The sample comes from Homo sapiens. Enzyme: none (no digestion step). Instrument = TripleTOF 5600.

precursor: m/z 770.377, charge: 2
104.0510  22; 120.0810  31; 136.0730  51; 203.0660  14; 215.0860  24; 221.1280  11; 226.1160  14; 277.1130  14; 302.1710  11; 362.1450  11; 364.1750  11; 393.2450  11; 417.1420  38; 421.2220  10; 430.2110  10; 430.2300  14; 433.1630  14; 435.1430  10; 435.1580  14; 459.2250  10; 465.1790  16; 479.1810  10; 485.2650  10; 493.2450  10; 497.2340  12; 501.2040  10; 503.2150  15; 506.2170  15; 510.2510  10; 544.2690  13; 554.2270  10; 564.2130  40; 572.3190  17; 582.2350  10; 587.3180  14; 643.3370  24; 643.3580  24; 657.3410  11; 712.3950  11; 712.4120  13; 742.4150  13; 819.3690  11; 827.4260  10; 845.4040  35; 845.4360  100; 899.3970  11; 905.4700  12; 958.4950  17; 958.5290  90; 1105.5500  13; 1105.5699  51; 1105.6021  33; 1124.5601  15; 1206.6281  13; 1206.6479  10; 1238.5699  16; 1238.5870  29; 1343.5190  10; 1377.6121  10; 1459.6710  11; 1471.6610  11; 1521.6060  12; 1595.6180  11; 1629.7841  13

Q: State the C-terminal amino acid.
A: Serine, S.

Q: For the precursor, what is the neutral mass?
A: First m/z − 1.00728, then × 2: 1538.739 Da.

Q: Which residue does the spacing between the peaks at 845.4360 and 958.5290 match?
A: The observed gap, 113.0930, agrees with the residue mass of leucine or isoleucine (L/I), 113.0841.

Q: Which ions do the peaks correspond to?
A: 302.1710 -> y3; 572.3190 -> y5; 643.3580 -> y6; 742.4150 -> y7; 845.4360 -> y8; 958.5290 -> y9; 1105.5699 -> y10; 1206.6281 -> y11; 203.0660 -> b2; 435.1580 -> b4; 582.2350 -> b5; 1124.5601 -> b10; 1238.5699 -> b11; 827.4260 -> y8-H2O; 544.2690 -> y10-H2O 2+; 417.1420 -> b4-H2O; 564.2130 -> b5-H2O; 554.2270 -> a5; 364.1750 -> int FIC; 430.2300 -> int CVAR; 493.2450 -> int MTFI; 104.0510 -> imm(M); 120.0810 -> imm(F)

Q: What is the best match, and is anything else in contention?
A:
1. SDMTFICVARNPVS | firm

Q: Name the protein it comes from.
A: SLAM family member 7 (SLAMF7, Q9NQ25), residues 189 to 202.